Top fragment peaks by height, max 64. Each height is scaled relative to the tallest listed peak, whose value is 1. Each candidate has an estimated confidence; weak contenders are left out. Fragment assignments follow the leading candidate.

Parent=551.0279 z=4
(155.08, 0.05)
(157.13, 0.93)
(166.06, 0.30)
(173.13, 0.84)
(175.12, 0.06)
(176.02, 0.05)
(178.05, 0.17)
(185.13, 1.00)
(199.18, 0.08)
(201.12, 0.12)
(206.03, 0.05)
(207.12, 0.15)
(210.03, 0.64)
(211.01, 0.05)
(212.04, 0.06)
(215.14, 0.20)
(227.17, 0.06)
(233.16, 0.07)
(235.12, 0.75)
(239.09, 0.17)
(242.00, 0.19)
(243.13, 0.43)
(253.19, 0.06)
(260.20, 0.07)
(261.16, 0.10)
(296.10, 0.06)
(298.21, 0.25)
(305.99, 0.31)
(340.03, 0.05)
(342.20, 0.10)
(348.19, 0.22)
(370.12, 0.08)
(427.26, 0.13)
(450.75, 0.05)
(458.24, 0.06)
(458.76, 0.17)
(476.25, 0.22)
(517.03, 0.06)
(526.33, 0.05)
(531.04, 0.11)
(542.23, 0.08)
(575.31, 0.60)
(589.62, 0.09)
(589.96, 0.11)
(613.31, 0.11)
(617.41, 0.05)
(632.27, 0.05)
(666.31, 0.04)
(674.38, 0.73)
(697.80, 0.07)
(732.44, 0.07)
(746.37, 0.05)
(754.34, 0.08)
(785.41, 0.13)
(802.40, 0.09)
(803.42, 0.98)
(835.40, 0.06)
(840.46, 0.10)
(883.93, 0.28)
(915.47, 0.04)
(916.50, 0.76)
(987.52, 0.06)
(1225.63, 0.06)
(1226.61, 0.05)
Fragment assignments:
* 173.13 = a(2)
* 883.93 = y(16)++
* 201.12 = b(2)
* 613.31 = y(11)++
* 589.96 = y(16)+++ isotope
* 589.62 = y(16)+++
* 260.20 = y(2)
* 732.44 = y(6)
* 1225.63 = y(11)
* 835.40 = y(15)++
* 617.41 = y(5)
Call: SIPHPGYSHPGHSN(deam)DLMLIK [weak]

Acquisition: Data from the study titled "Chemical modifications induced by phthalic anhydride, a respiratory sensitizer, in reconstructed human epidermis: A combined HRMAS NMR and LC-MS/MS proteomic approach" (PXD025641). Biological source: Homo sapiens. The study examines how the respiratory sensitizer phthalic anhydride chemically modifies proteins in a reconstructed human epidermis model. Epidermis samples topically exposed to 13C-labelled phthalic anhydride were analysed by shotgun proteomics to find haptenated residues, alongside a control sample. Conditions of this sample: material: reconstructed human epidermis. The protein sample was treated with trypsin for digestion. The data come from Q Exactive HF.